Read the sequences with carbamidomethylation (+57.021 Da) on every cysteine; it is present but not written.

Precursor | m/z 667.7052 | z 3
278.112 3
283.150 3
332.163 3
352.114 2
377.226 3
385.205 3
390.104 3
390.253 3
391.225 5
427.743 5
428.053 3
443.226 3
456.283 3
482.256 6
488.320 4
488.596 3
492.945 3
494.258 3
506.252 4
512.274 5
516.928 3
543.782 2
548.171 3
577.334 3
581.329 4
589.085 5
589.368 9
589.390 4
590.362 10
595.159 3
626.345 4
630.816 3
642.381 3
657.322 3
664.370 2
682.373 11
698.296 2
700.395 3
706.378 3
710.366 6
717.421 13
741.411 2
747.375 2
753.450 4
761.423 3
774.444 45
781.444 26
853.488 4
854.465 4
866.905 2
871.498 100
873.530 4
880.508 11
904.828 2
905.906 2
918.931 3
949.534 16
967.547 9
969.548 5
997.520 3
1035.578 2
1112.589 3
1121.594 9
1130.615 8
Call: VKVEPEVVSYPGQTVTLR [99%]
Mods: none
Chemical formula: C90H149N23O28
Error: -0.2 ppm
Intensity explained: 68%
Backbone bonds with an ion: 10 of 17
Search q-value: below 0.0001
Precursor neutral mass: 2000.094 Da
Peak assignments:
- 871.498: y8
- 774.444: y7
- 781.444: b7
- 949.534: b9-H2O
- 717.421: y6
- 682.373: b6
- 880.508: b8
- 589.368: y5
- 967.547: b9
- 1121.594: y10
- 1130.615: b10
- 512.274: internal PEVVS
- 391.225: b7(2+)
- 427.743: y8-NH3(2+)
- 488.320: y4
- 753.450: a7
- 854.465: y8-NH3
- 853.488: y8-H2O
- 1112.589: b10-H2O
- 456.283: b4
- 700.395: y6-NH3
- 664.370: b6-H2O

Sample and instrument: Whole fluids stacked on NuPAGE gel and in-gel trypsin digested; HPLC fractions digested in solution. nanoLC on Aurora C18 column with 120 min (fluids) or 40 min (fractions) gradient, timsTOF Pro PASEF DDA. Enzymatic digestion was performed using trypsin. The experiment used timsTOF Pro as its mass spectrometer.